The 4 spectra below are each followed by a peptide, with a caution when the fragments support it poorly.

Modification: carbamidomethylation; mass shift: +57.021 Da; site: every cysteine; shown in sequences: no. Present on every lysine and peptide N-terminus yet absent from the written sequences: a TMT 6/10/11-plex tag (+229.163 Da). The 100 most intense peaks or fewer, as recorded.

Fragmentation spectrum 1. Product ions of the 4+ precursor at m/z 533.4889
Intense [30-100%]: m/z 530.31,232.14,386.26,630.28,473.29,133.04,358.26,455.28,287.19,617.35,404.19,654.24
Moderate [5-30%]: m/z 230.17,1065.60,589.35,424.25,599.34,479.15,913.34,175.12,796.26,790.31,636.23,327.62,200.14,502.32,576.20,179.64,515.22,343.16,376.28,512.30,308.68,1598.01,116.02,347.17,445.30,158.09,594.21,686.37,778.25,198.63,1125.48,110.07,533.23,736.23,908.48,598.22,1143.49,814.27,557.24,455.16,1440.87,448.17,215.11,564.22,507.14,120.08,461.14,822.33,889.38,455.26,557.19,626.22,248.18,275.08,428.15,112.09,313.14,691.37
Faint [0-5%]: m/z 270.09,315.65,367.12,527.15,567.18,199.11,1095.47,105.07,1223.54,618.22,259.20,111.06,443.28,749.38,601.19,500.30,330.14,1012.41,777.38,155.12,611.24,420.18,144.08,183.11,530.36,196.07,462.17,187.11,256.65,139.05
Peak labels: 175.12 -> y1 | 232.14 -> y2 | 347.17 -> y3 | 404.19 -> y4 | 557.19 -> y5 | 654.24 -> y6 | 327.62 -> y6(2+) | 814.27 -> y7 | 913.34 -> y8 | 1012.41 -> y9 | 564.22 -> y10(2+) | 287.19 -> b1 | 386.26 -> b2 | 473.29 -> b3 | 530.31 -> b4 | 617.35 -> b5 | 777.38 -> b6 | 158.09 -> y1-17 | 215.11 -> y2-17 | 330.14 -> y3-17 | 270.09 -> y5-18(2+) | 636.23 -> y6-18 | 796.26 -> y7-18 | 448.17 -> y8-18(2+) | 455.28 -> b3-18 | 512.30 -> b4-18 | 599.34 -> b5-18 | 259.20 -> a1 | 358.26 -> a2 | 445.30 -> a3 | 502.32 -> a4 | 589.35 -> a5 | 749.38 -> a6 | 187.11 -> int VS | 275.08 -> int CN | 343.16 -> int NID | 112.09 -> imm R-17 | 133.04 -> imm C(cam) | 230.17 -> whole tag
Ranking:
1. GVSGSCNIDVVCPEGDGR + an aluminium ion in place of three protons (+23.958 Da) (site open) [0.90]

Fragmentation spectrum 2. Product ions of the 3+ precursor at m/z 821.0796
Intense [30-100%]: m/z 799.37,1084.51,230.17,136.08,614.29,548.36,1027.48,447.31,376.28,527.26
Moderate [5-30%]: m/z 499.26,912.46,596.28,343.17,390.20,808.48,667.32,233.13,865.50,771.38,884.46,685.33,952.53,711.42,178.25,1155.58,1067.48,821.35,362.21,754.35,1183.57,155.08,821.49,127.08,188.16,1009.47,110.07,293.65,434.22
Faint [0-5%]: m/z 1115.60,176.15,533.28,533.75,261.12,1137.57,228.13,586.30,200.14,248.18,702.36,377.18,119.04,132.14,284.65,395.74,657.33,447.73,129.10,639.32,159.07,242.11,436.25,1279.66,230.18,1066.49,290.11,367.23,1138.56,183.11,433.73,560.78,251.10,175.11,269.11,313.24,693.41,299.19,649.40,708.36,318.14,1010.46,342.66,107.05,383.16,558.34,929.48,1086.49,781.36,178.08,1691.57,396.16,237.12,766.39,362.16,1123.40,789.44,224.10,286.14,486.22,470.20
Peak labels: 376.28 -> y1 | 447.31 -> y2 | 548.36 -> y3 | 711.42 -> y4 | 808.48 -> y5 | 865.50 -> y6 | 952.53 -> y7 | 1115.60 -> y8 | 390.20 -> b1 | 527.26 -> b2 | 614.29 -> b3 | 685.33 -> b4 | 343.17 -> b4(2+) | 799.37 -> b5 | 912.46 -> b6 | 1027.48 -> b7 | 1084.51 -> b8 | 1183.57 -> b9 | 693.41 -> y4-18 | 395.74 -> y5-18(2+) | 766.39 -> y12-18(2+) | 596.28 -> b3-18 | 667.32 -> b4-18 | 781.36 -> b5-18 | 447.73 -> b6-18(2+) | 1009.47 -> b7-18 | 1010.46 -> b7-17 | 1066.49 -> b8-18 | 1067.48 -> b8-17 | 533.75 -> b8-18(2+) | 362.21 -> a1 | 499.26 -> a2 | 586.30 -> a3 | 657.33 -> a4 | 771.38 -> a5 | 884.46 -> a6 | 1155.58 -> a9 | 200.14 -> int NL-28 | 224.10 -> int SGP-18 | 228.13 -> int NL | 233.13 -> int PY-28 | 242.11 -> int SGP | 251.10 -> int YS | 261.12 -> int PY | 286.14 -> int LN(+0.98)G | 318.14 -> int GPY | 136.08 -> imm Y | 230.17 -> whole tag
Ranking:
1. CHSANLN(+0.98)GVYYSGPYTAK [0.99]

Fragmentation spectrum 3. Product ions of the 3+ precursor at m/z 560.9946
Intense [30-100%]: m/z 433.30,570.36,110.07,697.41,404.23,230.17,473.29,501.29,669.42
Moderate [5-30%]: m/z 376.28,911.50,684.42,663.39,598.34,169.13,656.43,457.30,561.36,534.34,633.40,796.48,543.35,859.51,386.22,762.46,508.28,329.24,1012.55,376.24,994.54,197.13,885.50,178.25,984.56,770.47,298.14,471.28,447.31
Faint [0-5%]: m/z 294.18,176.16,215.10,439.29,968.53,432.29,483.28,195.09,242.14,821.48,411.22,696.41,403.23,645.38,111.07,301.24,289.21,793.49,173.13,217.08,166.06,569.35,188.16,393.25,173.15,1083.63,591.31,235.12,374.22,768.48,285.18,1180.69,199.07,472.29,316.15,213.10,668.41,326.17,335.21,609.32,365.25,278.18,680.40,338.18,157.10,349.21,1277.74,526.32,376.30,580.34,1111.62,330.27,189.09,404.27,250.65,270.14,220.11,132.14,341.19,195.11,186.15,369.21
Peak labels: 376.28 -> y1 | 433.30 -> y2 | 570.36 -> y3 | 335.21 -> y4(2+) | 770.47 -> y5 | 885.50 -> y6 | 984.56 -> y7 | 1083.63 -> y8 | 1180.69 -> y9 | 1277.74 -> y10 | 404.23 -> b2 | 501.29 -> b3 | 598.34 -> b4 | 697.41 -> b5 | 796.48 -> b6 | 911.50 -> b7 | 1012.55 -> b8 | 1111.62 -> b9 | 386.22 -> b2-18 | 483.28 -> b3-18 | 994.54 -> b8-18 | 289.21 -> a1 | 376.24 -> a2 | 473.29 -> a3 | 669.42 -> a5 | 768.48 -> a6 | 169.13 -> int PV-28 | 189.09 -> int DT-28 | 195.09 -> int HG | 195.11 -> int PP | 197.13 -> int PV | 199.07 -> int DT-18 | 215.10 -> int VD | 217.08 -> int DT | 294.18 -> int PPV | 298.14 -> int VDT-18 | 316.15 -> int VDT | 338.18 -> int TVH | 393.25 -> int PPVV | 411.22 -> int PVVD | 508.28 -> int PPVVD | 609.32 -> int PPVVDT | 110.07 -> imm H | 230.17 -> whole tag | 111.07 -> imm H isotope
Ranking:
1. SSPPVVDTVHGK [0.99]

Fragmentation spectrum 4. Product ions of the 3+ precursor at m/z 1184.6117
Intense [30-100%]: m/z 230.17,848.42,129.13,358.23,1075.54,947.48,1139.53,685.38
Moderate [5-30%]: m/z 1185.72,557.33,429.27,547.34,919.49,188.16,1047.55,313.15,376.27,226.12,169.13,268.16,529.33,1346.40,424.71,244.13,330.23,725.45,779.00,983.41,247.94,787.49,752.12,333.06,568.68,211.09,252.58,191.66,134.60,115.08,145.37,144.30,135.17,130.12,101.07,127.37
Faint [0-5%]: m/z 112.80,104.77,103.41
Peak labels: 376.27 -> y1 | 547.34 -> y3 | 1139.53 -> y8 | 358.23 -> b1 | 429.27 -> b2 | 557.33 -> b3 | 685.38 -> b4 | 848.42 -> b5 | 947.48 -> b6 | 1075.54 -> b7 | 330.23 -> a1 | 529.33 -> a3 | 1047.55 -> a7 | 226.12 -> int QP | 268.16 -> int PVA | 313.15 -> int PQS | 230.17 -> whole tag | 129.13 -> tag reporter
Ranking:
1. QAQQM(+31.99)VQPQSPVAVSQSKPGCYDNGK [0.40]
2. another sequence or form [0.60]

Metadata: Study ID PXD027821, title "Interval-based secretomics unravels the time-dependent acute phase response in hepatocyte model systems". Origin (species): Homo sapiens. Proteins were subjected to digestion with trypsin. The peptides were measured on Q Exactive.